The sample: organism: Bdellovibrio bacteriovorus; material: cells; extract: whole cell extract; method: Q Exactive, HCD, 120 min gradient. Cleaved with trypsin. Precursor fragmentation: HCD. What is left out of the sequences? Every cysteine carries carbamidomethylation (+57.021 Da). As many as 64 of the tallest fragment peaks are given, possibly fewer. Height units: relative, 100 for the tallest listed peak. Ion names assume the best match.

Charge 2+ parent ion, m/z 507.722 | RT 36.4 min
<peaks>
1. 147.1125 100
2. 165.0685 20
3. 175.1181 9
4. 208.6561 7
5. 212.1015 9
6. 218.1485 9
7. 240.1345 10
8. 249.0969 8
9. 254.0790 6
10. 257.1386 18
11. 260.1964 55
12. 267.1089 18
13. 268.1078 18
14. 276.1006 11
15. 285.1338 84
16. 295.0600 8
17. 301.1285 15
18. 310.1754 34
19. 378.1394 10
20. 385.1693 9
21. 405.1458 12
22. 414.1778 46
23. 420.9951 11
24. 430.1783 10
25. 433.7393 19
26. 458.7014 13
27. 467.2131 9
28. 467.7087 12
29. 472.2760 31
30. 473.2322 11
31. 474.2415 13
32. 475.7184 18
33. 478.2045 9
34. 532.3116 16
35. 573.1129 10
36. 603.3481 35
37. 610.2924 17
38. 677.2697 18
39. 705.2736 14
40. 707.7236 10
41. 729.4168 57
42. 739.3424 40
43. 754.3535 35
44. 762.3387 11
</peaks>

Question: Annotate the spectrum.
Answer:
y1 +K: 147.1125
y2 +Y: 310.1754
y3 +Y: 473.2322
y4 +H: 610.2924
y5 +E: 739.3424
b2 +M(ox)Q: 276.1006
b3 +E: 405.1458
b5 +HY: 705.2736
b2-CH4SO: 212.1015
b4-CH4SO: 478.2045
a5: 677.2697
precursor-CH4SO 2+: 475.7184

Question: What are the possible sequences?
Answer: {"M(ox)QEHYYK": "confident"}
Probable second peptide in the scan: FHEKPDLK, 2+, precursor 507.27. Ions: y2 260.1964, b2 285.1338, b3 414.1778, y4 472.2760, y6 729.4168, b6 754.3535